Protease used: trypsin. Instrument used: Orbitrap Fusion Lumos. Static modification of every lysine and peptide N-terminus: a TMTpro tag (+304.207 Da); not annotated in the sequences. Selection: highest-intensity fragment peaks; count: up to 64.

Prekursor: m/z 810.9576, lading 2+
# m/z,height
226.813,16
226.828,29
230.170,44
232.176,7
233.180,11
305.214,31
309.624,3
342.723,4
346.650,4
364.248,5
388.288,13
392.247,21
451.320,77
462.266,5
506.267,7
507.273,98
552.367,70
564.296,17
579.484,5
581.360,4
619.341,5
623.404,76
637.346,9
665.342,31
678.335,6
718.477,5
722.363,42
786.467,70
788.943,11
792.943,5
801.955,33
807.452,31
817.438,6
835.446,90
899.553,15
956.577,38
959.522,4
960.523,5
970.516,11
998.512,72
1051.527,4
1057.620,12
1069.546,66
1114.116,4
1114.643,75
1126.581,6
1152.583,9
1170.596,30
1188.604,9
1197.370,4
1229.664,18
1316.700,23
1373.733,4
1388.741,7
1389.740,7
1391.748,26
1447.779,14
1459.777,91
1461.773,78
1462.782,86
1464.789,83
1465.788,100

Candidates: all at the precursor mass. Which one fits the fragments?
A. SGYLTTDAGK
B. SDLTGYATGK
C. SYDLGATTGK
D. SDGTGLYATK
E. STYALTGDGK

Answer: D, SDGTGLYATK.

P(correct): 99%
Fragment matches:
* 507.27 = b2
* 835.45 = b6
* 451.32 = y1
* 623.40 = y3
* 1114.64 = y8
* 998.51 = b7
* 552.37 = y2
* 786.47 = y4
* 1069.55 = b8
* 722.36 = b5
* 956.58 = y6
* 801.96 = parent-H2O++
* 665.34 = b4
* 305.21 = whole tag
* 807.45 = a6
* 1170.60 = b9
* 392.25 = b1
* 1229.66 = y9
* 564.30 = b3
* 899.55 = y5
* 1057.62 = y7
* 970.52 = a7
* 1152.58 = b9-H2O
* 637.35 = a4
* 817.44 = b6-H2O
* 364.25 = a1